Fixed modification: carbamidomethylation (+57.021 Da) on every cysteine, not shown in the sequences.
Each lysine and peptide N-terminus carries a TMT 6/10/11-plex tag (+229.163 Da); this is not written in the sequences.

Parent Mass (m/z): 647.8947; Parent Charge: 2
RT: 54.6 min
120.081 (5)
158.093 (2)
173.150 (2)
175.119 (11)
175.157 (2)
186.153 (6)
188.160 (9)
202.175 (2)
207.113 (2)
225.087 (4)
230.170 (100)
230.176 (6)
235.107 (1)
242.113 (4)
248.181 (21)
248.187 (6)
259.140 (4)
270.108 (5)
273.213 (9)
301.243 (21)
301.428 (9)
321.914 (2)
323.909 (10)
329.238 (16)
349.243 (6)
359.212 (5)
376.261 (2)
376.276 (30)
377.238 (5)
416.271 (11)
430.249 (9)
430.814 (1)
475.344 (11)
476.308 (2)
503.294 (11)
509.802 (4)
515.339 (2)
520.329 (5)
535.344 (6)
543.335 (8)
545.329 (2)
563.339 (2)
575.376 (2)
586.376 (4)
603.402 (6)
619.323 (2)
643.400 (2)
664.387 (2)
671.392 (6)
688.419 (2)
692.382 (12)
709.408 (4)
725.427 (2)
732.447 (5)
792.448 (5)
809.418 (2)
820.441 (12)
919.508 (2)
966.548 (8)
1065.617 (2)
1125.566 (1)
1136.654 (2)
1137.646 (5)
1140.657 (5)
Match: VSFEQVK [99%]
Calculated monoisotopic mass: 1293.7698 Da; Error: +3.9 ppm; Share of listed intensity explained: 55%; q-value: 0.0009; Precursor neutral mass: 1293.775 Da; Order not shown by the fragments: none
Annotation:
immonium F 120.08
cleaved tag 230.17
a1+ 301.24
b1+ 329.24
y1+ 376.28
b2+ 416.27
y2+ 475.34
a3+ 535.34
b3-H2O+ 545.33
b3+ 563.34
y3-NH3+ 586.38
y3+ 603.40
a4+ 664.39
b4+ 692.38
y4+ 732.45
a5+ 792.45
b5+ 820.44
b6+ 919.51
y6+ 966.55

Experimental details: The sample is from Mus musculus. Sample details: run type: fraction series; material: hippocampus; time: 12 months of age; extract: RIPA-insoluble fraction (8 M urea, 2% SDS); tmt mix: wild type and N40K transgenic; fraction: 15. Proteolysis was carried out with trypsin. The measurements used Q Exactive HF as the mass spectrometer and HCD for fragmentation.